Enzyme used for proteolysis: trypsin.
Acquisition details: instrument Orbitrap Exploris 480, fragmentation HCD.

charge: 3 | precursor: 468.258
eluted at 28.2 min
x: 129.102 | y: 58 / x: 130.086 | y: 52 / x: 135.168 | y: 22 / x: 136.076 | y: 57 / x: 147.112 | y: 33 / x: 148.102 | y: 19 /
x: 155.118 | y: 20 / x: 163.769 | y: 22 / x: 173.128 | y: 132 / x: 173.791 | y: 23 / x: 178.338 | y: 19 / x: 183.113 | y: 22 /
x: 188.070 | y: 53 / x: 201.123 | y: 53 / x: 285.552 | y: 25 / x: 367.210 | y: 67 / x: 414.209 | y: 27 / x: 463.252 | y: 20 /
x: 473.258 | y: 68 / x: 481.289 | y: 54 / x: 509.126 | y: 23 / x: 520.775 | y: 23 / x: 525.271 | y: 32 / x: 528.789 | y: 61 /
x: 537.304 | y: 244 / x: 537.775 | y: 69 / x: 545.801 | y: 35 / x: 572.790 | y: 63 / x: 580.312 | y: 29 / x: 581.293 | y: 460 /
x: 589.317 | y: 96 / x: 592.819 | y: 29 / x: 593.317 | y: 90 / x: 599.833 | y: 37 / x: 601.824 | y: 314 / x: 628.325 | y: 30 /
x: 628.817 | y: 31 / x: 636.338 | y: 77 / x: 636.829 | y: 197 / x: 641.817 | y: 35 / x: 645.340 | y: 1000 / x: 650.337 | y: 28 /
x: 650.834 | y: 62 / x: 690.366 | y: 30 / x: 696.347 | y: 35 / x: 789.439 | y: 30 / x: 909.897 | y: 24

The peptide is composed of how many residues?
It contains 11 residues.

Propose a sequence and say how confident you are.
- LSEQRVNIC[Carbamidomethyl]RK [0.99]

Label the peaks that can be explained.
ion	m/z
y1	147.112
y5	690.366
y6	789.439
y8^2	537.304
y9^2	601.824
y10^2	645.340
b2	201.123
y1-18	129.102
y1-17	130.086
y8-17^2	528.789
y9-18^2	592.819
y9-17^2	593.317
y10-18^2	636.338
y10-17^2	636.829
b2-18	183.113
a2	173.128
internal EQR	414.209

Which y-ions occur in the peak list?
y1, y5, y6, y8, y9 and y10.

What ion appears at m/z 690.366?
For m/z 690.366, the assignment is y5: the last 5 residues (NICRK), charge 1+.